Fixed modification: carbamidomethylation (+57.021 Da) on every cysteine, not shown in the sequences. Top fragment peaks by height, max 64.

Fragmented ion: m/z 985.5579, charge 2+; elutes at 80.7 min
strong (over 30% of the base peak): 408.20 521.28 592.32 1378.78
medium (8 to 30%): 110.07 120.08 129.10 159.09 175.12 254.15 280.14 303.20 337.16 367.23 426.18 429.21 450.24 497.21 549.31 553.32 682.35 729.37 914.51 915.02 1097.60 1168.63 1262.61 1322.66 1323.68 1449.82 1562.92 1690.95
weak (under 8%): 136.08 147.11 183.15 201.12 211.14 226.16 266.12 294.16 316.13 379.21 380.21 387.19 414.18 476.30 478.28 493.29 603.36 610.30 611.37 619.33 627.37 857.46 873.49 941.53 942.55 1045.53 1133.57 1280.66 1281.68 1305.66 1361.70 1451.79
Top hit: (carb)-VHGALAPLAIPSAAAAAAAAGR (90%)
Modified residues: carbamylation on the N-terminus
Elemental formula: C86H144N28O25
Calculated mass: 1969.0857 Da
Precursor mass error: +7.9 ppm
Intensity explained: 55%
From protein: Polypyrimidine tract-binding protein 1 (PTBP1, P26599)
Protein positions: 330-351
Organism: Homo sapiens
Neutral mass: 1969.101 Da
Annotation:
m/z 1378.78: y16
m/z 521.28: b5
m/z 408.20: b4
m/z 592.32: b6
m/z 1449.82: y17
m/z 337.16: b3
m/z 280.14: b2
m/z 110.07: imm H
m/z 1562.92: y18
m/z 549.31: y13++
m/z 1690.95: y20
m/z 1168.63: y14
m/z 1097.60: y13
m/z 175.12: y1
m/z 914.51: y21++
m/z 379.21: internal-HGAL
m/z 183.15: internal-PL-CO
m/z 211.14: internal-PL
m/z 266.12: internal-HGA
m/z 873.49: b9
m/z 380.21: a4

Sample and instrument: Sample from Homo sapiens. MS/MS fragmentation: HCD.